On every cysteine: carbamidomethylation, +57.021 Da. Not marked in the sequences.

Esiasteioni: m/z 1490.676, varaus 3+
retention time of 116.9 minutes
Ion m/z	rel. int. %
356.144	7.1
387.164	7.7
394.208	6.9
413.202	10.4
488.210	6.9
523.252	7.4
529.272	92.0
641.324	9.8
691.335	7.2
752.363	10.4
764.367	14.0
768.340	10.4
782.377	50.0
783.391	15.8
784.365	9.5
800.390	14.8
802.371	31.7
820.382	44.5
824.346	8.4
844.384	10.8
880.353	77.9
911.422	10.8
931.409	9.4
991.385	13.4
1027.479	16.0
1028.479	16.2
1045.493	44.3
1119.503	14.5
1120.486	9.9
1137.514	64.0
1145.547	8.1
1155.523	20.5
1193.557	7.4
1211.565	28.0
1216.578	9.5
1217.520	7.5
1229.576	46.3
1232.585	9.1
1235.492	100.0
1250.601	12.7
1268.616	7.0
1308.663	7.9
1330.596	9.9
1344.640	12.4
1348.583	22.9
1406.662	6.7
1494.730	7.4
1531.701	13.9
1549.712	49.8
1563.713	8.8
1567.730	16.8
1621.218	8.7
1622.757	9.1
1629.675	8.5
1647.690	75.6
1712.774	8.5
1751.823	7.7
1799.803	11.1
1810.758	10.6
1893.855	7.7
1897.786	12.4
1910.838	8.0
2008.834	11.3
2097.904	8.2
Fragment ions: [(529.272, "y4"), (880.353, "y7 +PSS[Phospho]"), (1235.492, "y10 +PEE"), (1348.583, "y11 +L"), (1647.690, "y14 +PSD"), (824.346, "y14++"), (1810.758, "y15 +Y"), (1897.786, "y16 +S"), (1621.218, "y29++"), (691.335, "b6"), (820.382, "b7 +E"), (1045.493, "b9 +PQ"), (523.252, "b9++"), (1229.576, "b11 +PS"), (1494.730, "b14 +PPA"), (1751.823, "b16 +QE"), (782.377, "y7-H3PO4"), (911.422, "y8-H3PO4"), (991.385, "y8-H2O"), (1137.514, "y10-H3PO4"), (1250.601, "y11-H3PO4"), (1549.712, "y14-H3PO4"), (1629.675, "y14-H2O"), (1712.774, "y15-H3PO4"), (1799.803, "y16-H3PO4"), (2008.834, "y17-NH3"), (387.164, "b3-H2O"), (488.210, "b4-H2O"), (802.371, "b7-H2O"), (1027.479, "b9-H2O"), (1211.565, "b11-H2O"), (1406.662, "b13-NH3"), (356.144, "int(PEE)"), (394.208, "int(PPAQ)"), (413.202, "int(PSDL)"), (1028.479, "b9-H2O M+1")]
First choice: EFQTGKEPQPSPPAQETGYSTLAQSYPSDLPEEPSS[Phospho]PQER
Conf.: favoured
Could also be: EFQTGKEPQPSPPAQETGYSTLAQSYPSDLPEEPS[Phospho]SPQER [outside chance]
Same sequence; the site is what is uncertain.
Observed mass: 4469.006 Da

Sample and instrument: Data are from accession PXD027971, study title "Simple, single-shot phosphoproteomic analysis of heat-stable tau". Species listed for the study: Macaca mulatta and Rattus norvegicus. Digestion enzyme: trypsin. Data acquired on Q Exactive.